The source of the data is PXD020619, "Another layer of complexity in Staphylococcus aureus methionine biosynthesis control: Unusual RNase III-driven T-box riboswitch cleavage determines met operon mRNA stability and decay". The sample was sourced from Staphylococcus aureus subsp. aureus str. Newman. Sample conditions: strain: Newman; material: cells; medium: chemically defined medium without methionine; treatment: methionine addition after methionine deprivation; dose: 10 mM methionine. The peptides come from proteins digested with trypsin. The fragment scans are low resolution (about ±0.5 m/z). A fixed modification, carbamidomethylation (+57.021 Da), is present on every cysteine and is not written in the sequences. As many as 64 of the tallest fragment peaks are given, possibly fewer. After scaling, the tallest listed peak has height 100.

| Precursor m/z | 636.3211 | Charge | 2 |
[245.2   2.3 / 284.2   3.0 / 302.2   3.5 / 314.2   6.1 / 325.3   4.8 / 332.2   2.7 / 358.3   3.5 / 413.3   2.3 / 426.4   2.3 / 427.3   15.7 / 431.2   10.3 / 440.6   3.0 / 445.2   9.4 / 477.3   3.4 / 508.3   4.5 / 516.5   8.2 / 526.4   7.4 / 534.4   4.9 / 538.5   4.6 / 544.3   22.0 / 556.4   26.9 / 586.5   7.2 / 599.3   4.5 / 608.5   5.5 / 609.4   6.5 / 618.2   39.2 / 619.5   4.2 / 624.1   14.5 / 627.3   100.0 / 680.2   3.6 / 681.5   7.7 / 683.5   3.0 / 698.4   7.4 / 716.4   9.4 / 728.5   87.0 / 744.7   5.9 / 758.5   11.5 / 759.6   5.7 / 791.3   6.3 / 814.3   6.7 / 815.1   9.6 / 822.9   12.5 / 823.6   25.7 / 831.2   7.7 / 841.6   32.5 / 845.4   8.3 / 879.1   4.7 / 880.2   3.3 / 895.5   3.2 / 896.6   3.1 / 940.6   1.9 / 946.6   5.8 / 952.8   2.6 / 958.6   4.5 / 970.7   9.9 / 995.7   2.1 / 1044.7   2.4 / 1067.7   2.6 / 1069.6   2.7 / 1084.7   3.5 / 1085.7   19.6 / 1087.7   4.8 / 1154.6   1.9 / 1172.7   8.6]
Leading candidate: VSDELTAELER[Label:13C(6)15N(4)]
Posterior probability: 0.99
PTMs: a heavy SILAC label on R11 | Precursor mass error: -0.3 ppm | Cleavages seen: 8 of 10 | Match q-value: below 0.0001 | From protein: RNA polymerase sigma factor (sigB, A0A0H3K9K0) | Organism: Staphylococcus aureus
Interpreted peaks: y2 +ER[Label:13C(6)15N(4)] 314.2; y3 +L 427.3; y4 +E 556.4; y6 +TA 728.5; y7 +L 841.6; y8 +E 970.7; y9 +D 1085.7; y10 +S 1172.7; b3 +VSD 302.2; b4 +E 431.2; b5 +L 544.3; b7 +TA 716.4; b8 +E 845.4; b9 +L 958.6; y4-H2O 538.5; y5-H2O 609.4; y10-H2O 1154.6; b3-H2O 284.2; b4-H2O 413.3; b5-H2O 526.4; b7-H2O 698.4; b9-H2O 940.6; b10-H2O 1069.6